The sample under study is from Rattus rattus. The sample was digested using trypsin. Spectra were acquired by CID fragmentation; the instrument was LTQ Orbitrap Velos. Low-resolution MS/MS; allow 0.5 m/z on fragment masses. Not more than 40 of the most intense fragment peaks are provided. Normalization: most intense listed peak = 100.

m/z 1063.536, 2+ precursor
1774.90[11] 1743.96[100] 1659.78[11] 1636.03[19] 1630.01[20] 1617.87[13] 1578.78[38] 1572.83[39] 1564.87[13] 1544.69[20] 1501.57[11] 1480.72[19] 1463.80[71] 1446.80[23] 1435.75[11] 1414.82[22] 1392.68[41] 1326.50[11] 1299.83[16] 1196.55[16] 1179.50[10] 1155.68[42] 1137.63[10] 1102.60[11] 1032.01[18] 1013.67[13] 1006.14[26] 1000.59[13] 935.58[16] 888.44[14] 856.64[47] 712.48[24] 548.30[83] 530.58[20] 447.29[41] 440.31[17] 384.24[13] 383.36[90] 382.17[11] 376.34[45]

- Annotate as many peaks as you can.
  383.36 = y4, 712.48 = y8, 1578.78 = y17, 376.34 = b1 +[iTRAQ8plex]-A, 447.29 = b2 +A, 548.30 = b3 +T, 856.64 = b6 +PPN, 1299.83 = b11, 1414.82 = b12 +D, 1572.83 = b14 +SA, 1630.01 = b15 +G, 1743.96 = b16 +N, 935.58 = b7-H2O, 384.24 = y4 iso1

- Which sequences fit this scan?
  * [iTRAQ8plex]-AATPPNPSSTADSAGNPVAP [0.99]

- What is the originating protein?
  BAG family molecular chaperone regulator 3 (Bag3, A6IA08, Rattus norvegicus), residues 555 to 574.

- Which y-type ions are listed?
  y4, y8 and y17.

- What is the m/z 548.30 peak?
  The peak at m/z 548.30 comes from b3, that is, the first 3 residues (AAT), charge 1+.